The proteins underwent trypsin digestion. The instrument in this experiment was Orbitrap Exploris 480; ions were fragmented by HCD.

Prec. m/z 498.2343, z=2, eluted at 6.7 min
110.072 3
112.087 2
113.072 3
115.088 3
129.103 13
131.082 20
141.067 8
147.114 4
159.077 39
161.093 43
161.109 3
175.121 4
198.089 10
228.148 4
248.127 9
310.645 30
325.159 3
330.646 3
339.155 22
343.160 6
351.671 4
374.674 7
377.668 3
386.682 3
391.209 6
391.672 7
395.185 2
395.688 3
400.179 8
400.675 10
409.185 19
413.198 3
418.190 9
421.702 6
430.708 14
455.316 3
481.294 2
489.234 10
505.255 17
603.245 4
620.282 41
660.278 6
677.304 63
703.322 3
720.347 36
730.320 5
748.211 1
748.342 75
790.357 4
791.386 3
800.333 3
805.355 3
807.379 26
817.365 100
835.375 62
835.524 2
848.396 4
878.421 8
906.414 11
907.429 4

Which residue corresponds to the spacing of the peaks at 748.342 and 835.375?
Gap 87.033: serine (S), residue mass 87.032.

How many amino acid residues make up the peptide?
10 residues.

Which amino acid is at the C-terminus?
Alanine, A.

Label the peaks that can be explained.
161.093 y2, 248.127 y3, 228.148 b2, 391.209 b3, 505.255 b4, 620.282 b5, 310.645 b5++, 677.304 b6, 339.155 b6++, 748.342 b7, 374.674 b7++, 835.375 b8, 418.190 b8++, 906.414 b9, 660.278 b6-NH3, 330.646 b6-NH3++, 817.365 b8-H2O, 409.185 b8-H2O++, 720.347 a7, 807.379 a8, 878.421 a9, 489.234 precursor-H2O++, 131.082 internal AS-CO, 141.067 internal AS-H2O, 159.077 internal AS, 112.087 imm. R-NH3

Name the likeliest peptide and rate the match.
{"RAYNDGASAA": "high"}

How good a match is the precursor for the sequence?
The expected m/z is 498.2307, making the error +7.3 ppm.

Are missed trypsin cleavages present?
1, on the C-terminal side of R1.

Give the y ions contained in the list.
y2 and y3.